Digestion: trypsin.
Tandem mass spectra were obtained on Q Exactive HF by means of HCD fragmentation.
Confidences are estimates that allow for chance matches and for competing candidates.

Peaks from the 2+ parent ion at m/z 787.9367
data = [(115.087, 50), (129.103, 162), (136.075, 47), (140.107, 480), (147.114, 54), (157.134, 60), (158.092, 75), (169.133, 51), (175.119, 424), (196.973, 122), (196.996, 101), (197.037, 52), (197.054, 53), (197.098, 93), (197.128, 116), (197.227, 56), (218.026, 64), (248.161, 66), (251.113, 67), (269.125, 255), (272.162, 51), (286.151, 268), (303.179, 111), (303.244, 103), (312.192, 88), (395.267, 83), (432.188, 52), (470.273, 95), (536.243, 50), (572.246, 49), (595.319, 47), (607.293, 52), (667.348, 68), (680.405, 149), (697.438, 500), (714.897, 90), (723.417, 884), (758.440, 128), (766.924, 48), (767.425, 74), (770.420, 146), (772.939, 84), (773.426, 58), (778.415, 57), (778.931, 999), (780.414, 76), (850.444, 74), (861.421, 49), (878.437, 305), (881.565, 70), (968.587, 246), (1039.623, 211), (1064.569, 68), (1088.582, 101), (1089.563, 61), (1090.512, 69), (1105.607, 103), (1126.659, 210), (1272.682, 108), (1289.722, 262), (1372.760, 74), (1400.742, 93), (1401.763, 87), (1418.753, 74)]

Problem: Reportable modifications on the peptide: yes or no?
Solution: Yes. On the peptide: propionylation on K7 and propionylation on K10.

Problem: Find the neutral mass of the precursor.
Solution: It comes to 1573.859 Da, via (m/z − 1.00728) × 2.

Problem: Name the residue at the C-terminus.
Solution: Arginine (R).

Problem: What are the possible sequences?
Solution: ERYSASK(prop)PLK(prop)GAR, probability 0.90

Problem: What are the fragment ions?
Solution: 136.075 immonium Y | 158.092 y1-NH3 | 175.119 y1 | 269.125 b2-NH3 | 272.162 int(SK(prop)) | 286.151 b2 | 303.179 y3 | 395.267 int(K(prop)PL) | 432.188 b3-NH3 | 470.273 y4-NH3 | 536.243 b4 | 607.293 b5 | 680.405 y6-NH3 | 697.438 y6 | 714.897 y12-NH3(2+) | 723.417 y12(2+) | 778.931 parent-H2O(2+) | 850.444 a7 | 861.421 b7-NH3 | 878.437 b7 | 881.565 y7 | 968.587 y8 | 1039.623 y9 | 1088.582 b9 | 1126.659 y10 | 1272.682 b10 | 1289.722 y11 | 1372.760 a12 | 1400.742 b12